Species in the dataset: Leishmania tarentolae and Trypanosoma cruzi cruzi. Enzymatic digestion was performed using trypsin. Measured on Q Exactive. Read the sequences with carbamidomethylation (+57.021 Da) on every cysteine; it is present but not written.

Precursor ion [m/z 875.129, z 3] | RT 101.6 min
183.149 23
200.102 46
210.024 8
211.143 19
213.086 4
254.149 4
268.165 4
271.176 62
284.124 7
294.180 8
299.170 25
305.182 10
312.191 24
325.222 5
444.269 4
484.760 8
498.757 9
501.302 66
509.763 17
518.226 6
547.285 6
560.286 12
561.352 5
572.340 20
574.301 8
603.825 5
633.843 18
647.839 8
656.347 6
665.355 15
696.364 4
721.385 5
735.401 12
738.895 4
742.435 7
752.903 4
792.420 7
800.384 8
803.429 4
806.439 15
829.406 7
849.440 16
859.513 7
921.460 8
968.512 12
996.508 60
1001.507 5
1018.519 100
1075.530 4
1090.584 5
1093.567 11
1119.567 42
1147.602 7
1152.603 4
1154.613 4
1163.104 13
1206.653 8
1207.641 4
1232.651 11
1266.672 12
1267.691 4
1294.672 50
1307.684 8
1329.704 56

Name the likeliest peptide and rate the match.
1. AAGVPVKHVCAGFPITPDAYAPVGTK	0.99

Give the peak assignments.
| m/z | ion |
|---|---|
| 305.182 | y3 +GTK |
| 501.302 | y5 +PV |
| 572.340 | y6 +A |
| 735.401 | y7 +Y |
| 806.439 | y8 +A |
| 921.460 | y9 +D |
| 1018.519 | y10 +P |
| 509.763 | y10++ |
| 1119.567 | y11 +T |
| 560.286 | y11++ |
| 1232.651 | y12 +I |
| 1329.704 | y13 +P |
| 665.355 | y13++ |
| 738.895 | y14++ +F |
| 1163.104 | y22++ |
| 200.102 | b3 +AAG |
| 299.170 | b4 +V |
| 859.513 | b9 |
| 1090.584 | b11 +CA |
| 1147.602 | b12 +G |
| 574.301 | b12++ |
| 1294.672 | b13 +F |
| 647.839 | b13++ |
| 696.364 | b14++ +P |
| 752.903 | b15++ +I |
| 803.429 | b16++ +T |
| 656.347 | y13-H2O++ |
| 742.435 | b8-H2O |
| 271.176 | a4 |
| 1266.672 | a13 |
| 183.149 | int(PI-CO) |
| 211.143 | int(PI) |
| 213.086 | int(PD) |
| 254.149 | int(GVP) |
| 268.165 | int(APV) |
| 284.124 | int(PDA) |
| 294.180 | int(PIT-H2O) |
| 312.191 | int(PIT) |
| 325.222 | int(PVK) |
| 518.226 | int(PDAYA) |
| 561.352 | int(PVKHV) |
| 721.385 | int(PVKHVC) |

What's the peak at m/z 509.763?
It is y10++ at m/z 509.763: the last 10 residues (PDAYAPVGTK), charge 2+.

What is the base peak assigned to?
m/z 1018.519 represents y10, namely the last 10 residues (PDAYAPVGTK), charge 1+.

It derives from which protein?
Large ribosomal subunit protein uL3m (C4B63_10g521, A0A2V2VR84, Trypanosoma cruzi), residues 207 to 232 (not unique: other genes encoding it, 2).